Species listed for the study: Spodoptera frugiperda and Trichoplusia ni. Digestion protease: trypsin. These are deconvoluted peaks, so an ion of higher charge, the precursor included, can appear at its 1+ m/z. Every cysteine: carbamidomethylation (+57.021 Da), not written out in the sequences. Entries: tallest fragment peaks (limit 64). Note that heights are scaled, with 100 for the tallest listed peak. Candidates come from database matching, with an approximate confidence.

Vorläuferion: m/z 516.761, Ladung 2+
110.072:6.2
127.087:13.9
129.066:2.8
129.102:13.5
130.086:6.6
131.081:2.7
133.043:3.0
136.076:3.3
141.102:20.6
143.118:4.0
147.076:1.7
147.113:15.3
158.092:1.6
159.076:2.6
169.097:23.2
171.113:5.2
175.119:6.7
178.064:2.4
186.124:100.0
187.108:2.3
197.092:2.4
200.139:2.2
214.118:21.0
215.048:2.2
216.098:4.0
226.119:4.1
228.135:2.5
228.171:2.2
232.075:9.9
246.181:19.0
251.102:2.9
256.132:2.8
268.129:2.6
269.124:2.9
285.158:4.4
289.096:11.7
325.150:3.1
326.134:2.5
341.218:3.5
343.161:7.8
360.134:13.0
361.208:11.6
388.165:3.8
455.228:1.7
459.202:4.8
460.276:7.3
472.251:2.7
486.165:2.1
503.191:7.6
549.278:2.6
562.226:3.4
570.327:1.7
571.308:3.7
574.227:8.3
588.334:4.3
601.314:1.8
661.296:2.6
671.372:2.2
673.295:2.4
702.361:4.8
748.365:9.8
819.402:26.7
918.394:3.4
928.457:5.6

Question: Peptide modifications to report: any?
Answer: No.

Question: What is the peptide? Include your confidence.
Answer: NVACQVDVK (prob. 0.99)

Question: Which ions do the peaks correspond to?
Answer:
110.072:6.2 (none)
127.087:13.9 (none)
129.066:2.8 (none)
129.102:13.5 (y1-H2O)
130.086:6.6 (y1-NH3)
131.081:2.7 (none)
133.043:3.0 (Imm-C(cam))
136.076:3.3 (none)
141.102:20.6 (none)
143.118:4.0 (internal VA-CO)
147.076:1.7 (none)
147.113:15.3 (y1)
158.092:1.6 (none)
159.076:2.6 (none)
169.097:23.2 (none)
171.113:5.2 (internal VA)
175.119:6.7 (none)
178.064:2.4 (none)
186.124:100.0 (a2)
187.108:2.3 (none)
197.092:2.4 (b2-NH3)
200.139:2.2 (internal QV-CO)
214.118:21.0 (b2)
215.048:2.2 (none)
216.098:4.0 (none)
226.119:4.1 (none)
228.135:2.5 (internal QV)
228.171:2.2 (y2-H2O)
232.075:9.9 (internal AC)
246.181:19.0 (y2)
251.102:2.9 (none)
256.132:2.8 (none)
268.129:2.6 (b3-NH3)
269.124:2.9 (none)
285.158:4.4 (b3)
289.096:11.7 (internal CQ)
325.150:3.1 (none)
326.134:2.5 (none)
341.218:3.5 (none)
343.161:7.8 (internal QVD)
360.134:13.0 (internal ACQ)
361.208:11.6 (y3)
388.165:3.8 (internal CQV)
455.228:1.7 (none)
459.202:4.8 (internal VACQ)
460.276:7.3 (y4)
472.251:2.7 (none)
486.165:2.1 (none)
503.191:7.6 (internal CQVD)
549.278:2.6 (none)
562.226:3.4 (none)
570.327:1.7 (y5-H2O)
571.308:3.7 (y5-NH3)
574.227:8.3 (none)
588.334:4.3 (y5)
601.314:1.8 (none)
661.296:2.6 (none)
671.372:2.2 (none)
673.295:2.4 (none)
702.361:4.8 (none)
748.365:9.8 (y6)
819.402:26.7 (y7)
918.394:3.4 (none)
928.457:5.6 (none)

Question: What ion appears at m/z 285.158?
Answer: The ion b3 gives the peak at m/z 285.158; it corresponds to the first 3 residues (NVA), charge 1+.